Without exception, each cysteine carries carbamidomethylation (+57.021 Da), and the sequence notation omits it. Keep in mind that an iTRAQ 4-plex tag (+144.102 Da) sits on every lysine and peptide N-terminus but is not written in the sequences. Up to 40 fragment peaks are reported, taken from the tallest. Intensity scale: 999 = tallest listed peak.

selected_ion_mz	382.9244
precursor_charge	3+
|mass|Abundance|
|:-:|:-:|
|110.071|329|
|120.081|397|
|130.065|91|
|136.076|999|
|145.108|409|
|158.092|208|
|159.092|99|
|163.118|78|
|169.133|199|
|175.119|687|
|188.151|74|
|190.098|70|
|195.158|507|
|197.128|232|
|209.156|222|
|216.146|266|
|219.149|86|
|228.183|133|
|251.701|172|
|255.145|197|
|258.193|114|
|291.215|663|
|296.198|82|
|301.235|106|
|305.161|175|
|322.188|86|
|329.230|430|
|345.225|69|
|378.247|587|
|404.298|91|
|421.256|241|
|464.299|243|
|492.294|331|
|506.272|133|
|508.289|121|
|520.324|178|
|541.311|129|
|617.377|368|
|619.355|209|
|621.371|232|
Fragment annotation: 175.119 = y1; 322.188 = y2; 421.256 = y3; 520.324 = y4; 617.377 = y5; 209.156 = b1 2+; 158.092 = y1-NH3; 305.161 = y2-NH3; 296.198 = PVV internal; 120.081 = imm(F); 145.108 = intact tag
Leading candidate: KIPVVFR - almost certain, 99%
Modified residues: only the fixed ones | Calculated monoisotopic mass: 1145.7528 Da | Bond coverage: 6 of 6 | Protein: S-formylglutathione hydrolase (Esd, Q9R0P3) | Protein positions: 247-253 | Species: Mus musculus | Precursor neutral mass: 1145.751 Da

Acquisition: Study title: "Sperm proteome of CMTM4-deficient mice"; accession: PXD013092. Biological source: Mus musculus. Experimental condition: material: sperm; itraq mix: Cmtm4 knockout and wild type. Cleaved with trypsin. Tandem mass spectra were obtained on Q Exactive.